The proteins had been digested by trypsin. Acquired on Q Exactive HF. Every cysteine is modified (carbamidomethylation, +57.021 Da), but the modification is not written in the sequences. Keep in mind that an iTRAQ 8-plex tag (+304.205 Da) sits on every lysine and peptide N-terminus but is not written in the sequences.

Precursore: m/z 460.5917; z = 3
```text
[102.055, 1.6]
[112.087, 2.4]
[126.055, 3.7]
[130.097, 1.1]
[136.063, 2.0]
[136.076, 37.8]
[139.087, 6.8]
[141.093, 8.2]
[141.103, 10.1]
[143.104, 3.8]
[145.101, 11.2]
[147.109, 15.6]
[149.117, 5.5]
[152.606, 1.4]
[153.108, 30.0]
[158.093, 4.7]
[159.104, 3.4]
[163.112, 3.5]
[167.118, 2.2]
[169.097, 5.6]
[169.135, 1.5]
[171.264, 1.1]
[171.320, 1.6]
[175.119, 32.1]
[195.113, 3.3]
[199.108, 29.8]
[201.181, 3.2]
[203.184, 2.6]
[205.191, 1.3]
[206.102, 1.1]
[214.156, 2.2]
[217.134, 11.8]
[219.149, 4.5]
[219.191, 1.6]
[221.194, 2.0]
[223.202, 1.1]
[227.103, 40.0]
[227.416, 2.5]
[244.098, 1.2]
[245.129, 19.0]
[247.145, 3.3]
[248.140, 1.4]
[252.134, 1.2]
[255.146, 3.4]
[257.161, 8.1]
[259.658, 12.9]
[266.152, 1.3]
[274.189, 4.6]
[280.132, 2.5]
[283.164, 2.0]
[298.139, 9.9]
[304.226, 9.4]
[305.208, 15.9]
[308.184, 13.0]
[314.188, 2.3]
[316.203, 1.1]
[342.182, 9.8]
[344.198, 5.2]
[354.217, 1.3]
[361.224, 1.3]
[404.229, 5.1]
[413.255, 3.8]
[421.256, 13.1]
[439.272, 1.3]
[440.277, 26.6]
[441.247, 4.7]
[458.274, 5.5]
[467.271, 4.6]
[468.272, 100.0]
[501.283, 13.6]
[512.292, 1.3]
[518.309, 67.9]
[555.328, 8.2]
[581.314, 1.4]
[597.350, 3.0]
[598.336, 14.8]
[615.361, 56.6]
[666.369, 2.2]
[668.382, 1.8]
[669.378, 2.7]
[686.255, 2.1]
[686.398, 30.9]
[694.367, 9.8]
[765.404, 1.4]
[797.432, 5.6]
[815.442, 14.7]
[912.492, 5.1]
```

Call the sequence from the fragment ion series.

The precursor, m/z 460.5917 with charge state 3+, has neutral mass 1378.753 Da.

The y ladder begins at 19.018 (water plus a proton) and is read from the C-terminus:
y1 175.119: +156.101 = R
y2 274.189: +99.070 = V
y3 421.256: +147.067 = F
y4 518.309: +97.053 = P
y5 615.361: +97.052 = P
y6 686.398: +71.037 = A
y7 815.442: +129.044 = E
y8 912.492: +97.050 = P
The gap from the last y ion to the whole peptide (MH+) is 467.27, which corresponds to Y with the terminal +304.21

From a start of one proton (1.007), the b ions read from the N-terminal end:
b1 468.272: +467.265 = Y with the terminal +304.21
b3 694.367: +226.095 = a gap that could be E + P
b4 765.404: +71.037 = A

YPEAPPFVR, calculated mass 1378.755 Da, is the peptide that was matched.

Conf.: confident
Matched peaks: y1 (175.119), y2 (274.189), y3 (421.256), y4 (518.309), y4(2+) (259.658), y5 (615.361), y5(2+) (308.184), y6 (686.398), y7 (815.442), y8 (912.492), b1 (468.272), b3 (694.367), b4 (765.404), y1-NH3 (158.093), y2-NH3 (257.161), y3-NH3 (404.229), y4-NH3 (501.283), y5-NH3 (598.336), y6-NH3 (669.378), y7-H2O (797.432), a1 (440.277), a3 (666.369), AP-CO internal (141.103), PP-CO internal (167.118), AP internal (169.097), PP internal (195.113), PE-CO internal (199.108), PF-CO internal (217.134), FV-CO internal (219.149), PE internal (227.103), PF internal (245.129), FV internal (247.145), PEA internal (298.139), PPF internal (342.182), PFV internal (344.198), PPFV internal (441.247), imm E (102.055), imm R-NH3 (112.087), imm Y (136.076)